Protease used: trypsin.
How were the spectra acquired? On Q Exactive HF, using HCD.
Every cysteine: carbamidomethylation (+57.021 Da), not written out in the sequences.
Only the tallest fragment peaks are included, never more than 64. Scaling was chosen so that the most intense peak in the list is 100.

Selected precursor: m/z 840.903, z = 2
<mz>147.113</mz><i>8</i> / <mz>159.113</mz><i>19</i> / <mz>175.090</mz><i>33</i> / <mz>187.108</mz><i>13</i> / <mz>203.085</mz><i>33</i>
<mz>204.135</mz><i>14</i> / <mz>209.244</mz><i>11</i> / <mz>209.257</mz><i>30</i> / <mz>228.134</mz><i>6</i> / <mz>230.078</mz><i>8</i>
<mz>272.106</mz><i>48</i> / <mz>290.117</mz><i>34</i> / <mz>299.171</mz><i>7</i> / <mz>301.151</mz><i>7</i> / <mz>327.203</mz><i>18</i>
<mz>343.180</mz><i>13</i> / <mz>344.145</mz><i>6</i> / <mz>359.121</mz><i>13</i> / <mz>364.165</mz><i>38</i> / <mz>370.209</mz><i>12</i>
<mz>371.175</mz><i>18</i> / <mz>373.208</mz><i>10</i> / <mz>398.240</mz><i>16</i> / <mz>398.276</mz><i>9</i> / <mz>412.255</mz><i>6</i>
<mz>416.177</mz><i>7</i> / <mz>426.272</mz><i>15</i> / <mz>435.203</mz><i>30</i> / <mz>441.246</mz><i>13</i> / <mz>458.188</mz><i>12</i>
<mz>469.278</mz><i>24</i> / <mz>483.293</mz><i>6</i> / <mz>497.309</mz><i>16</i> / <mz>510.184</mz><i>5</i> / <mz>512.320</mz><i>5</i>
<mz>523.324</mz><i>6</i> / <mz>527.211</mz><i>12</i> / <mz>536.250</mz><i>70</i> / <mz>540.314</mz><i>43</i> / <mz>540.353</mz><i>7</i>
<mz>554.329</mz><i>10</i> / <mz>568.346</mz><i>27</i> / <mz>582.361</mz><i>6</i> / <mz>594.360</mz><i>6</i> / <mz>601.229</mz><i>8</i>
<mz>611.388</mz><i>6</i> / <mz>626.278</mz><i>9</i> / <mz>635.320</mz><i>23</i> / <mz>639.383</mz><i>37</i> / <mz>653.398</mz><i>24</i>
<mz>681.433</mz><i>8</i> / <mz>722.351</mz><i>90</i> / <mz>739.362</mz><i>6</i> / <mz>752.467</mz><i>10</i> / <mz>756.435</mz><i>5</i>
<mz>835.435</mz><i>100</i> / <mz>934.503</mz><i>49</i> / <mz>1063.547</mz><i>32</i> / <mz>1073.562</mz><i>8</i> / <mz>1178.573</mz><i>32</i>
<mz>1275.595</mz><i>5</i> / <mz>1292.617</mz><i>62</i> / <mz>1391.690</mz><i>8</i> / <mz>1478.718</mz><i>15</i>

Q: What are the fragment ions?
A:
ion	m/z
y1	147.113
y2	204.135
y3	364.165
y4	435.203
y5	536.250
y6	635.320
y7	722.351
y8	835.435
y9	934.503
y10	1063.547
y11	1178.573
y12	1292.617
y13	1391.690
y14	1478.718
b2	203.085
b3	290.117
y2-NH3	187.108
y12-NH3	1275.595
b3-H2O	272.106
b4-H2O	371.175
b6-NH3	601.229
a2	175.090
int ND	230.078
int SVN	301.151
int DEV	344.145
int NDE	359.121
int SVND	416.177
int VNDE	458.188

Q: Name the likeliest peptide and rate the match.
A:
  AMSVNDEVLSVTACGK (99%)

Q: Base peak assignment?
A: m/z 835.435, ion y8, the last 8 residues (LSVTACGK), charge 1+.